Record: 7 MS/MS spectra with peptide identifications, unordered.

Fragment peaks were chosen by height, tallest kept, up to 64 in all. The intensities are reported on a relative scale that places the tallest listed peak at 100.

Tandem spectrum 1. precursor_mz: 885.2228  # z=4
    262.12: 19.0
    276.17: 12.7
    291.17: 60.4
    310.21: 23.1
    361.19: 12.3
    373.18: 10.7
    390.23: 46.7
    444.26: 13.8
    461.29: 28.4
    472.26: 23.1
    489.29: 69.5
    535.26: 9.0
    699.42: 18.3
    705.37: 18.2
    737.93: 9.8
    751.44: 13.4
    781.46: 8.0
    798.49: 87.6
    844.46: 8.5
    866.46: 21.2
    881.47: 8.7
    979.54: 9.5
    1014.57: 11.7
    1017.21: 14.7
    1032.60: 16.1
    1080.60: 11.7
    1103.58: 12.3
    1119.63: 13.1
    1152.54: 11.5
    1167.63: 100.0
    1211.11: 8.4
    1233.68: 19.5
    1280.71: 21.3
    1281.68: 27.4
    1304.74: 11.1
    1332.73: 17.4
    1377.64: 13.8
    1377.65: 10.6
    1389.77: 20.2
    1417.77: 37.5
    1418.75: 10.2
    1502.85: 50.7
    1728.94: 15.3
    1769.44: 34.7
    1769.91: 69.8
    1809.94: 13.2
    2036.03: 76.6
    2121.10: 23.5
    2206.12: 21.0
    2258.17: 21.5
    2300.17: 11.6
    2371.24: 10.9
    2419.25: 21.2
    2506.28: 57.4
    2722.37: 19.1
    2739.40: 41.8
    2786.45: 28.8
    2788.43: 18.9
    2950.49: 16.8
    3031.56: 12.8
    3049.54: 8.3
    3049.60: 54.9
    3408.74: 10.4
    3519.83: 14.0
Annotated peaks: int. FN = 262.12; b(2) = 276.17; y(3) = 291.17; int. VPI = 310.21; int. FNV = 361.19; b(3)-NH3 = 373.18; y(4) = 390.23; a(4) = 461.29; b(4)-NH3 = 472.26; b(4) = 489.29; int. PHSGGV = 535.26; b(6) = 699.42; y(7) = 751.44; b(7)-NH3 = 781.46; b(7) = 798.49; y(8) = 866.46; y(9) = 979.54; b(9) = 1032.60; y(10) = 1080.60; y(20)++ = 1103.58; b(10) = 1119.63; y(11) = 1167.63; b(12) = 1233.68; y(12) = 1280.71; a(13) = 1304.74; b(13) = 1332.73; b(14) = 1389.77; y(13) = 1417.77; b(15) = 1502.85; b(17) = 1728.94; precursor++ = 1769.44; y(16) = 1809.94; y(18) = 2036.03; b(20) = 2121.10; y(20) = 2206.12; b(21) = 2258.17; b(22) = 2371.24; y(23) = 2419.25; y(24) = 2506.28; y(26)-H2O = 2722.37; b(27) = 2950.49; b(28)-H2O = 3031.56; b(28) = 3049.60
Leading candidate: KFNVPIVPHSGGVGLPEYTQHLSTIDYVVVSGK 99%
Elemental formula: C163H253N41O47
Bond coverage: 22 of 32
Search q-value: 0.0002
Protein: Mandelate racemase/muconate lactonizing enzyme C-terminal domain-containing protein (BJF96_g3014, A0A2J8F7A9)
Position in protein: 349-381
Species: Verticillium dahliae

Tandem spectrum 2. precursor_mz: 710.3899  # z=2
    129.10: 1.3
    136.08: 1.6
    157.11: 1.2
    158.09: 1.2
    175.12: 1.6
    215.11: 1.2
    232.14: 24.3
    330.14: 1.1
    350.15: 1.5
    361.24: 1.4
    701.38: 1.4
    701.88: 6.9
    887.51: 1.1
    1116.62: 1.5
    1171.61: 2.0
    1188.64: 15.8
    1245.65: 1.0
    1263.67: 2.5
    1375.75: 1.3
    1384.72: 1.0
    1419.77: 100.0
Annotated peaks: y(1)-H2O = 157.11; y(1)-NH3 = 158.09; y(1) = 175.12; y(2)-NH3 = 215.11; y(2) = 232.14; y(3)-NH3 = 330.14; precursor-H2O++ = 701.38; precursor-NH3++ = 701.88; b(8) = 887.51; b(11)-NH3 = 1171.61; b(11) = 1188.64; b(12) = 1245.65; y(12) = 1263.67; precursor = 1419.77
Leading candidate: RFAQTIGISVDGR 90%
Elemental formula: C61H102N20O19
Bond coverage: 4 of 12
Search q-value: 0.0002
Protein: 60S ribosomal protein L13 (BJF96_g9689, A0A2J8E699)
Position in protein: 88-100
Species: Verticillium dahliae

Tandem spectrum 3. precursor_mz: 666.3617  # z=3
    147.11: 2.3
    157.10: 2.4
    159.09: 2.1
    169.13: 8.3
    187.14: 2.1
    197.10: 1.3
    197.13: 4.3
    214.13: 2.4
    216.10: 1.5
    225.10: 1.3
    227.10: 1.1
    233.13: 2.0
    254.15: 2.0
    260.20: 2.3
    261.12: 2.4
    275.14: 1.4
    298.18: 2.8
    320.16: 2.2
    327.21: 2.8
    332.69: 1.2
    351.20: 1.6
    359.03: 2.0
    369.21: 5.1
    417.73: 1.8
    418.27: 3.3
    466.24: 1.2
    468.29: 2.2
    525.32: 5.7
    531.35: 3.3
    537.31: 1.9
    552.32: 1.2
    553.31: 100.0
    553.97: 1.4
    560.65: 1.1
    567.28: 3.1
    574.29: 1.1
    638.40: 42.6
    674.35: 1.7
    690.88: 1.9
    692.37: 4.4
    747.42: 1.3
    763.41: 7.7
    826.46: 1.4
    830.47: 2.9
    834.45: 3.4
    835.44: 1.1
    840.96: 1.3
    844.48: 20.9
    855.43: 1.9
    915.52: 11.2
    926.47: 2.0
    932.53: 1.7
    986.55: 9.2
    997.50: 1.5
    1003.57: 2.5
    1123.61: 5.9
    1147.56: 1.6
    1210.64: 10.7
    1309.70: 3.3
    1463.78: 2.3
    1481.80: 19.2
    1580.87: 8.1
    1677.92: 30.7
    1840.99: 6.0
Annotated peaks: y(1) = 147.11; b(2) = 157.10; int. PV-CO = 169.13; int. SH-CO = 197.10; int. PV = 197.13; int. SH = 225.10; int. YP-CO = 233.13; y(2) = 260.20; int. YP = 261.12; int. PVT = 298.18; b(3) = 320.16; int. PVTA = 369.21; y(4) = 418.27; y(5) = 531.35; y(11)-H2O++ = 553.31; y(14)++ = 690.88; y(7) = 747.42; y(8)-H2O = 826.46; y(8) = 844.48; y(9) = 915.52; y(10) = 986.55; y(11) = 1123.61; y(12) = 1210.64; y(15)-H2O = 1463.78; y(15) = 1481.80; y(16) = 1580.87; y(17) = 1677.92; y(18) = 1840.99
Leading candidate: GVYPVTAVSHAAPSEIGTLK 99%
Elemental formula: C90H145N23O28
Bond coverage: 15 of 19
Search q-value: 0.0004
Protein: MoaB/Mog domain-containing protein (BJF96_g2469, A0A2J8F088)
Position in protein: 319-338
Species: Verticillium dahliae

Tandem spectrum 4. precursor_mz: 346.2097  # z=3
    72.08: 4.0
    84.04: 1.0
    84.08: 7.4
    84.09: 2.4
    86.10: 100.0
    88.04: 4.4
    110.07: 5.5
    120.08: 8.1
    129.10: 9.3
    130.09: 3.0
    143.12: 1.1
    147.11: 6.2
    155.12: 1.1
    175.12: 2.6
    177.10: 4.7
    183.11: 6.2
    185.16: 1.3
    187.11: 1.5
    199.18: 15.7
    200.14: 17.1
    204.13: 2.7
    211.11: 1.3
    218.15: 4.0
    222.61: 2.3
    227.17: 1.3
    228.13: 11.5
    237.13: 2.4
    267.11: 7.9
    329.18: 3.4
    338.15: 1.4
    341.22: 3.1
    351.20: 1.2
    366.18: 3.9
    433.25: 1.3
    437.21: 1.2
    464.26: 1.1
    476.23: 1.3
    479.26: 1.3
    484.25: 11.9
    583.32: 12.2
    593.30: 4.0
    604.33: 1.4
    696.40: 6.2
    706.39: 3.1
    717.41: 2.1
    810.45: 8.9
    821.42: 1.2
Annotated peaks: immonium V = 72.08; immonium E-H2O = 84.04; immonium K-NH3 = 84.08; immonium L/I = 86.10; immonium H = 110.07; y(1)-H2O = 129.10; y(1)-NH3 = 130.09; y(1) = 147.11; a(2) = 199.18; y(2)-H2O = 200.14; y(2) = 218.15; b(2) = 227.17; int. IN = 228.13; int. VH = 237.13; int. HE = 267.11; y(3)-H2O = 329.18; int. HEA = 338.15; b(3) = 341.22; int. VHE = 366.18; int. VHEA = 437.21; int. NLVH = 464.26; int. LVHE = 479.26; y(4) = 484.25; y(5) = 583.32; y(6) = 696.40; y(7) = 810.45
Leading candidate: IINLVHEAK 99%
Elemental formula: C47H81N13O13
Bond coverage: 6 of 8
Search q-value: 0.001
Protein: Acetyl-coenzyme A synthetase (BJF96_g449, A0A444S1H1)
Position in protein: 658-666
Species: Verticillium dahliae

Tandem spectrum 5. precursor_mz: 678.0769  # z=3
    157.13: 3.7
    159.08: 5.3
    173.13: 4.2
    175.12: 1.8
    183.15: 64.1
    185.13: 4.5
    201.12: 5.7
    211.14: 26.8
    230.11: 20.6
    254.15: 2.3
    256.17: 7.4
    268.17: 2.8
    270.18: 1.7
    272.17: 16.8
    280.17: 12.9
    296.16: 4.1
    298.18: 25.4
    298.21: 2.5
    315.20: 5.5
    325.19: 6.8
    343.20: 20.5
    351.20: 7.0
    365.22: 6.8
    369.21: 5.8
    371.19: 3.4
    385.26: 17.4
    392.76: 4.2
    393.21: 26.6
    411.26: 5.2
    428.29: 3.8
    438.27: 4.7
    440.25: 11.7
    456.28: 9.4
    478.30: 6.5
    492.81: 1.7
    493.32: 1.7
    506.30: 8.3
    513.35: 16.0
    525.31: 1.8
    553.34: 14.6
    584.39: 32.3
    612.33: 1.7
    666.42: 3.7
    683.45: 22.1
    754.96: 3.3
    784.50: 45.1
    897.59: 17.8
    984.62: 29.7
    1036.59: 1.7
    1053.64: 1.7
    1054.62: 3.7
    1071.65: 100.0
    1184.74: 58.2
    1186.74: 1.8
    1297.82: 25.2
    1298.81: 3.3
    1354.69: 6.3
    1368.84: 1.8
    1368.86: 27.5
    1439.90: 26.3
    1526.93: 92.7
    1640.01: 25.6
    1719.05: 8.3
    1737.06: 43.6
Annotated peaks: int. AL-CO = 157.13; int. SA = 159.08; int. LS-CO = 173.13; y(1) = 175.12; int. LP-CO = 183.15; int. AL = 185.13; int. LS = 201.12; int. LP = 211.14; int. SAA = 230.11; int. AAL = 256.17; a(3) = 268.17; y(2) = 272.17; int. PLS-H2O = 280.17; b(3) = 296.16; int. PLS = 298.18; int. ALL = 298.21; int. LSAA = 343.20; a(4) = 365.22; int. PLSA = 369.21; y(3) = 385.26; y(7)++ = 392.76; b(4) = 393.21; int. LPLS = 411.26; int. PLSAA = 440.25; a(5) = 478.30; y(9)++ = 492.81; y(9)++ isotope = 493.32; b(5) = 506.30; y(4) = 513.35; int. PLSAAL = 553.34; y(5) = 584.39; y(6) = 683.45; y(15)-H2O++ = 754.96; y(7) = 784.50; y(8) = 897.59; y(9) = 984.62; y(10)-H2O = 1053.64; y(10)-NH3 = 1054.62; y(10) = 1071.65; y(11) = 1184.74; y(12) = 1297.82; y(13) = 1368.86; y(14) = 1439.90; y(15) = 1526.93; y(16) = 1640.01; y(17)-H2O = 1719.05; y(17) = 1737.06
Leading candidate: (-17.03)-QALPLSAALLSSLTVAKLPR 99%
Elemental formula: C93H162N24O26
Bond coverage: 17 of 19
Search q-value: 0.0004
Protein: Large ribosomal subunit protein eL14 domain-containing protein (BJF96_g8771, A0A2J8E1S0)
Position in protein: 60-79
Species: Verticillium dahliae

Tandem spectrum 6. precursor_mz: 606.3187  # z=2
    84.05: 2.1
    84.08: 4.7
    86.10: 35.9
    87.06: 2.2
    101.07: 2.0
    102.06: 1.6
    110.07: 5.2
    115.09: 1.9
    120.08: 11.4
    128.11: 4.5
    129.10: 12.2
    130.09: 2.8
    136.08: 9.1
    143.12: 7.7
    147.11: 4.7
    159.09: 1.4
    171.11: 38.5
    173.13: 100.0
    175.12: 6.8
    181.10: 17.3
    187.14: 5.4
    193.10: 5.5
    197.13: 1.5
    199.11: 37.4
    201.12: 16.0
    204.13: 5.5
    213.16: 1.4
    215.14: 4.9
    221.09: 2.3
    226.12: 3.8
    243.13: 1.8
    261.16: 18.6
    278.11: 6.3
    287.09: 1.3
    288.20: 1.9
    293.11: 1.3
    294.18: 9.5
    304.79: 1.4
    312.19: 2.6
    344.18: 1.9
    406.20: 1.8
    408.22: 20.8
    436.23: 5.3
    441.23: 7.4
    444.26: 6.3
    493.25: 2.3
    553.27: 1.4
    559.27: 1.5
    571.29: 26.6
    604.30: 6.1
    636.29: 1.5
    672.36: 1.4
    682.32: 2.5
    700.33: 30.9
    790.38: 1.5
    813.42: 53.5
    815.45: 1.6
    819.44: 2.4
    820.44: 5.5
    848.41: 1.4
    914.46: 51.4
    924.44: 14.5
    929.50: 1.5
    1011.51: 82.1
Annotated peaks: immonium E-H2O = 84.05; immonium K-NH3 = 84.08; immonium L/I = 86.10; immonium E = 102.06; immonium F = 120.08; y(1)-H2O = 129.10; y(1)-NH3 = 130.09; immonium Y = 136.08; y(1) = 147.11; int. PT-CO = 171.11; a(2) = 173.13; int. PT-H2O = 181.10; int. TI-CO = 187.14; int. TI-H2O = 197.13; int. PT = 199.11; b(2) = 201.12; y(2) = 204.13; int. TI = 215.14; int. IE = 243.13; y(3) = 261.16; int. EY = 293.11; int. IPT-H2O = 294.18; int. IPT = 312.19; int. TIE = 344.18; int. IEY = 406.20; y(4) = 408.22; int. PTIE = 441.23; int. IEYF = 553.27; y(5) = 571.29; int. PTIEY = 604.30; y(6)-H2O = 682.32; y(6) = 700.33; y(7) = 813.42; y(8) = 914.46; y(9) = 1011.51
Leading candidate: SIPTIEYFGGK 99%
Elemental formula: C57H86N12O17
Bond coverage: 9 of 10
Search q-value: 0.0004

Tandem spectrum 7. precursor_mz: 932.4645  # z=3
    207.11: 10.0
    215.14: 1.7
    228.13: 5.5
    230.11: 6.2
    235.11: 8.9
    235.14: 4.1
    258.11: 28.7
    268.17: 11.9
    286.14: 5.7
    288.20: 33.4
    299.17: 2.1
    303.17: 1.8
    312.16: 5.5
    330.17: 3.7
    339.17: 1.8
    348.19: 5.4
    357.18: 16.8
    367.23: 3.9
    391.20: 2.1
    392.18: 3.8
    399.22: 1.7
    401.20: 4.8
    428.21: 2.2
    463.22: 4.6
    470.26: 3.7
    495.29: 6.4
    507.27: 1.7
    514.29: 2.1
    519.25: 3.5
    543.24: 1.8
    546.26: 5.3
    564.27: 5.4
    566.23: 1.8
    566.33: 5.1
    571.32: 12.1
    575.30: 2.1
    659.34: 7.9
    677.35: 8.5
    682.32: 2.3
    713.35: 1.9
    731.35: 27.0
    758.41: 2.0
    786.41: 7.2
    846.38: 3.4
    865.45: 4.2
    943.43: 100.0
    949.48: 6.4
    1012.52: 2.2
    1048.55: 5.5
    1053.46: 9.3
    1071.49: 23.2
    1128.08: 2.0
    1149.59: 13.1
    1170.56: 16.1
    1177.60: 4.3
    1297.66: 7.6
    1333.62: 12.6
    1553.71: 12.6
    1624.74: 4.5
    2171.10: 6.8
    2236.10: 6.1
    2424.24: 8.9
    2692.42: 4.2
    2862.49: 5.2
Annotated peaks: a(2) = 207.11; int. TL = 215.14; int. VQ = 228.13; b(2) = 235.11; int. PAV = 268.17; y(2) = 288.20; int. VQA = 299.17; int. LDT-H2O = 312.16; int. LDT = 330.17; b(3) = 348.19; y(6)-H2O++ = 357.18; int. PAVV = 367.23; int. YVQ = 391.20; int. YLD = 392.18; b(4) = 463.22; int. PAVVQ = 495.29; b(5)-H2O = 546.26; b(5) = 564.27; int. PAVVQA = 566.33; y(5) = 571.32; b(6)-H2O = 659.34; b(6) = 677.35; y(6) = 731.35; y(7) = 846.38; y(8) = 943.43; y(9) = 1071.49; y(10) = 1170.56; y(11) = 1333.62; y(13) = 1553.71; y(14) = 1624.74
Leading candidate: AYLDTLPAVVQAGYYVQPDC(+57.02)PADLR 99%
Elemental formula: C126H191N31O39S
Bond coverage: 15 of 24
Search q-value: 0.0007
Protein: Maleylacetoacetate isomerase (BJF96_g5659, A0A2J8C1H7)
Position in protein: 202-226
Species: Verticillium dahliae

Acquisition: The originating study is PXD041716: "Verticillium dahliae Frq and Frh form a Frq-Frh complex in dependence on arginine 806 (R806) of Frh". Derived from Verticillium dahliae JR2. Proteins were cut into peptides with trypsin. MS instrument: Q Exactive HF. Peaks come from MaxQuant's processed lists, in which most multiply charged fragments are given as 1+.